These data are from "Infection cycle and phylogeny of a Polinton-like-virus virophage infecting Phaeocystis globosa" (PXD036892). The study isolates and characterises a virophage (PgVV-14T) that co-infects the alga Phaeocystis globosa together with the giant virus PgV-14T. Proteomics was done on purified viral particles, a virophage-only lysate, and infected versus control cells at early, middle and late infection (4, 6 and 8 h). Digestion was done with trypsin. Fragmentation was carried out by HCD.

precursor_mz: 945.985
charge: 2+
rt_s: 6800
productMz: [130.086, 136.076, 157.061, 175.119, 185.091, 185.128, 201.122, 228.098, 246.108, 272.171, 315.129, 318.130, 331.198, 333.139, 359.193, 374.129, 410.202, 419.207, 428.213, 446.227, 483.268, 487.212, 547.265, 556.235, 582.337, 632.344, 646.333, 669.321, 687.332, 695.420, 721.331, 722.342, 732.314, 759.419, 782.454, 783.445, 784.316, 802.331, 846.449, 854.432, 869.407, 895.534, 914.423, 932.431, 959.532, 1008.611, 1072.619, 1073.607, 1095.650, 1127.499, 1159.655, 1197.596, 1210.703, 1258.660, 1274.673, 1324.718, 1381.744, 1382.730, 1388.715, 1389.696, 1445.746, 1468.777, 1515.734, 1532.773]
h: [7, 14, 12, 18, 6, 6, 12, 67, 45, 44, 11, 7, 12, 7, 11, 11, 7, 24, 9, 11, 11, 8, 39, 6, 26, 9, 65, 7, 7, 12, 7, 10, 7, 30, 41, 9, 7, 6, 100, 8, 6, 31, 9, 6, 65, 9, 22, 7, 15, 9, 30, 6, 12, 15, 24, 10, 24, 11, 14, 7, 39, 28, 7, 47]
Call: SSALSGNDSLLSIVQM[Oxidation]PR
Reliability: almost certain, 99%
Elemental formula: C78H135N23O29S; Bond coverage: 15 of 17; From protein: phosphoribosylaminoimidazole carboxylase (PANT1444_LOCUS3133, A0A7S0E463); Protein positions: 168-185
Explained peaks: 157.061 [b2-H2O], 175.119 [y1], 185.128 [int(AL)], 201.122 [int(LS)], 228.098 [b3-H2O], 246.108 [b3], 272.171 [y2], 331.198 [a4], 359.193 [b4], 374.129 [int(SGND)], 419.207 [y3], 428.213 [b5-H2O], 446.227 [b5], 483.268 [y4-CH4SO], 547.265 [y4], 582.337 [y5-CH4SO], 646.333 [y5], 695.420 [y6-CH4SO], 732.314 [b8], 759.419 [y6], 782.454 [y7-CH4SO], 846.449 [y7], 895.534 [y8-CH4SO], 914.423 [b10-H2O], 932.431 [b10], 959.532 [y8], 1072.619 [y9], 1095.650 [y10-CH4SO], 1159.655 [y10], 1274.673 [y11], 1324.718 [y12-CH4SO], 1381.744 [y13-CH4SO], 1388.715 [y12], 1445.746 [y13], 1468.777 [y14-CH4SO], 1515.734 [y14-NH3], 1532.773 [y14]